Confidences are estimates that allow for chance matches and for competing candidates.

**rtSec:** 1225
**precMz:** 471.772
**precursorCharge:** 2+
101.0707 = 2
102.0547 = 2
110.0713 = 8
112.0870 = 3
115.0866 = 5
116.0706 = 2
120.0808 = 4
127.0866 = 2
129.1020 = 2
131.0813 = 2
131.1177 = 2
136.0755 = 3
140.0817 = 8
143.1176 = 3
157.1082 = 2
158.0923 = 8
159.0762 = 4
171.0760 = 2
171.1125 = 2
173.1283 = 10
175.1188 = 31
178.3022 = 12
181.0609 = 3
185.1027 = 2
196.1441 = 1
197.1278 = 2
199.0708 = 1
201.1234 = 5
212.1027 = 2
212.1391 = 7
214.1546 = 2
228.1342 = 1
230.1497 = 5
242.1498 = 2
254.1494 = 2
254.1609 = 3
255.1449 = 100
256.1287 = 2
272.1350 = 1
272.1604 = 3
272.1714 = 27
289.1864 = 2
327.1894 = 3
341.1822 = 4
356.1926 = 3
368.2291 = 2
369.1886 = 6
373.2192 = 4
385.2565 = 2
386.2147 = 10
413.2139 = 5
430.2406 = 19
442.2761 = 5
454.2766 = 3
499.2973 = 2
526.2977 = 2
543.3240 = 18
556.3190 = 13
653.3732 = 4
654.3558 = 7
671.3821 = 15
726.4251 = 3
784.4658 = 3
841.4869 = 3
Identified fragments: 101.0707 (Imm-Q); 112.0870 (Imm-R-NH3); 131.0813 (a2+); 157.1082 (y1-H2O+); 158.0923 (y1-NH3+); 159.0762 (b2+); 175.1188 (y1+); 254.1494 (b3-H2O+); 256.1287 (internal GPT); 272.1604 (b3+); 327.1894 (y6-H2O++); 356.1926 (y3-NH3+); 373.2192 (y3+); 413.2139 (y4-NH3+); 430.2406 (y4+); 526.2977 (y5-NH3+); 543.3240 (y5+); 653.3732 (y6-H2O+); 654.3558 (y6-NH3+); 671.3821 (y6+); 784.4658 (y7+); 841.4869 (y8+)
Proposed peptides:
  TGLQLGPTR, 98%
Modified residues: none
Chemical formula: C40H71N13O13
Calculated mass: 941.5294 Da
Matched intensity: 34%
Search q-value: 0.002
Protein match: N-acetylneuraminate lyase (O3P69_008640, A0AAW0SPJ7)
Taxon: Scylla paramamosain
Observed mass: 941.529 Da

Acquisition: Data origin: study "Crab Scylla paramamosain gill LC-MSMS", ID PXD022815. Taxonomy: Scylla paramamosain. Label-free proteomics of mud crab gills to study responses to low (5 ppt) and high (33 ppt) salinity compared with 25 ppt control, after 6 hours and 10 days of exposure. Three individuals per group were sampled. Proteins were proteolysed with trypsin. Setup: Orbitrap Fusion Lumos, HCD.